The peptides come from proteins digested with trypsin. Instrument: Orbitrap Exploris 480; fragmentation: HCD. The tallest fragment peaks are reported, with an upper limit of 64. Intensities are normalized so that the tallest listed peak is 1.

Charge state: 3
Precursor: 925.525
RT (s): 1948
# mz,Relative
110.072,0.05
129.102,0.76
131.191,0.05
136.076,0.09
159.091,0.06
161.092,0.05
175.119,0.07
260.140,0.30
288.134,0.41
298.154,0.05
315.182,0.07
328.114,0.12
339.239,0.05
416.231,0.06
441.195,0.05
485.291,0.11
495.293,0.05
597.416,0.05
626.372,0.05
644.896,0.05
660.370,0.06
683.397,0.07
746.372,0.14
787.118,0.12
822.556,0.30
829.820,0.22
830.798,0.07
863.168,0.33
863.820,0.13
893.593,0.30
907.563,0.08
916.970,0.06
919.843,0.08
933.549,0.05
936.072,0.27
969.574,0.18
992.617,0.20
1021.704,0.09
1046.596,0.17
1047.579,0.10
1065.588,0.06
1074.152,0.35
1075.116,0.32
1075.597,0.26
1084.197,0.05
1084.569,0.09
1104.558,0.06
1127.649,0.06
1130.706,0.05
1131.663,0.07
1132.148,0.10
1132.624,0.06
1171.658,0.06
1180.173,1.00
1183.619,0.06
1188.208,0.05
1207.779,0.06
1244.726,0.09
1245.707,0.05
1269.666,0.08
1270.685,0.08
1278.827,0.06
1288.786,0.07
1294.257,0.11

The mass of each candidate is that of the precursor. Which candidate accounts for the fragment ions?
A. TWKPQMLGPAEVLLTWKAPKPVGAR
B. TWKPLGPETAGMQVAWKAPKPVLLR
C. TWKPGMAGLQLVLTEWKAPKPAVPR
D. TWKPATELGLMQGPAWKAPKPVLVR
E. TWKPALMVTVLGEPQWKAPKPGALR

TWKPLGPETAGMQVAWKAPKPVLLR, labeled B. Ion matches (b and y): 5 for A, 16 for B, 6 for C, 5 for D and 7 for E.

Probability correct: 0.99
Peak labels: 175.119 y1; 597.416 y5; 822.556 y7; 893.593 y8; 1021.704 y9; 1207.779 y10; 1278.827 y11; 933.549 y17^2; 1046.596 y19^2; 1075.116 y20^2; 1131.663 y21^2; 1180.173 y22^2; 787.118 y22^3; 829.820 y23^3; 288.134 b2; 416.231 b3; 626.372 b5; 683.397 b6; 1171.658 y22-NH3^2; 260.140 a2; 919.843 precursor-NH3^3; 315.182 internal-WK; 339.239 internal-KPL; 485.291 internal-VAWK; 159.091 imm. W